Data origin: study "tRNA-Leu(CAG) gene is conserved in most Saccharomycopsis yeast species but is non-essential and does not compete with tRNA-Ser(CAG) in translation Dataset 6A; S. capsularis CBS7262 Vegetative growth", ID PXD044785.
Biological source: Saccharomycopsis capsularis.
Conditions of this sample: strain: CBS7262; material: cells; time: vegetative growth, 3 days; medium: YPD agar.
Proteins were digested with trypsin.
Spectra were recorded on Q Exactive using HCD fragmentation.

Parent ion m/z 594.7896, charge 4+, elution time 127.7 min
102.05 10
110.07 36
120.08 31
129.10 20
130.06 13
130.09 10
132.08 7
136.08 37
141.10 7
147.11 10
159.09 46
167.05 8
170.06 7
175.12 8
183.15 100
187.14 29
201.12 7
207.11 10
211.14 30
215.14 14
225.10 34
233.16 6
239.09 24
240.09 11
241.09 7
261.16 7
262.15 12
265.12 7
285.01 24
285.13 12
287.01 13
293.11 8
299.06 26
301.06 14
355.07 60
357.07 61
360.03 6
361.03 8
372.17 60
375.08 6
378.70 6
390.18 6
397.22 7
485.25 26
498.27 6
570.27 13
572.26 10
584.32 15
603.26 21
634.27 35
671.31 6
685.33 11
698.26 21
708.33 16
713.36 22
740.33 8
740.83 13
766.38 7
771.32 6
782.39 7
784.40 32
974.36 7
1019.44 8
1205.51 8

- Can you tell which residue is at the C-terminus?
  K = lysine.

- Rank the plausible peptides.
  * SHFIVEALPIWTFHPM(+15.99)C(+57.02)M(+15.99)K [99%]

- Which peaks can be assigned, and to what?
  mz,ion
372.17,b3
159.09,imm(W)
110.07,imm(H)
634.27,y5-CH4SO
225.10,b2
784.40,b7
120.08,imm(F)
485.25,b4
713.36,b6
698.26,y5
129.10,y1-H2O
708.33,y11-CH4SO++
584.32,b5
740.83,y11++ isotope
147.11,y1
102.05,imm(E)
130.09,y1-NH3
1205.51,y9-CH4SO
1019.44,y8-CH4SO
740.33,y11++
397.22,int PIW
766.38,b7-H2O
771.32,y6-CH4SO
390.18,y3-CH4SO
498.27,int PIWT

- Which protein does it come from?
  Methylsterol monooxygenase (DASC09_033290, A0AAV5QMX2, Saccharomycopsis crataegensis), residues 122 to 140.

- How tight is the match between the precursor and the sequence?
  Calculated m/z: 594.7889; error: +1.2 ppm.

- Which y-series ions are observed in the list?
  y1, y5 and y11.